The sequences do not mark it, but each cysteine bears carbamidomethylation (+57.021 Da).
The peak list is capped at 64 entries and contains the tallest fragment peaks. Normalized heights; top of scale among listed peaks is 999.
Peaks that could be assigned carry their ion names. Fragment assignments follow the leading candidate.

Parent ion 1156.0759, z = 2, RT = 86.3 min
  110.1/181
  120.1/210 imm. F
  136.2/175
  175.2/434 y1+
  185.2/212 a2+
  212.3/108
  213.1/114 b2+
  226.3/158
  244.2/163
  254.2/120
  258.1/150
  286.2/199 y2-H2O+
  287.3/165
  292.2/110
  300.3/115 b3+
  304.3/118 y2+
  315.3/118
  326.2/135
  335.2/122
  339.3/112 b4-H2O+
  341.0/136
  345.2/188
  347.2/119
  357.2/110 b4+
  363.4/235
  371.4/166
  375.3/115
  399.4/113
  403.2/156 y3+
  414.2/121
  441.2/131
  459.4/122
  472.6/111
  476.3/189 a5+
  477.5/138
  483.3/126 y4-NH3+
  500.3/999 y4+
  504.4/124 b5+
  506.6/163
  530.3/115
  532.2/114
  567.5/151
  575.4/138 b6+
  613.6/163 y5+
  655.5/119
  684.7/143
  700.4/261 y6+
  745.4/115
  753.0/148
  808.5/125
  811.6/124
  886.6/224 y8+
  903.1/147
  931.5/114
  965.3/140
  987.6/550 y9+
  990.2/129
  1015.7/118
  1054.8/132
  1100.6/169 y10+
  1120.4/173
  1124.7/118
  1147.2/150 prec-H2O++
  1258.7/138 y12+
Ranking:
- LVSGFASFDESALTGESIPVER	0.99
Modifications: none
Formula: C102H159N25O36
Precursor error: -0.3 ppm
Matched intensity: 46%
Cleavages seen: 15 of 21
Measured neutral mass: 2310.137 Da
Order taken from the database: L1-V2, S7-E10, S11-A12, G15-E16

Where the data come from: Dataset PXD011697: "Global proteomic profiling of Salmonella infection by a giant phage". Sample details: organism: Salmonella enterica serovar Typhimurium; material: cells; medium: M9CA medium with glucose. The proteins were cleaved with trypsin. Which instrument? Orbitrap Fusion Lumos. Fragments were measured at unit resolution, so match them within 0.5 m/z.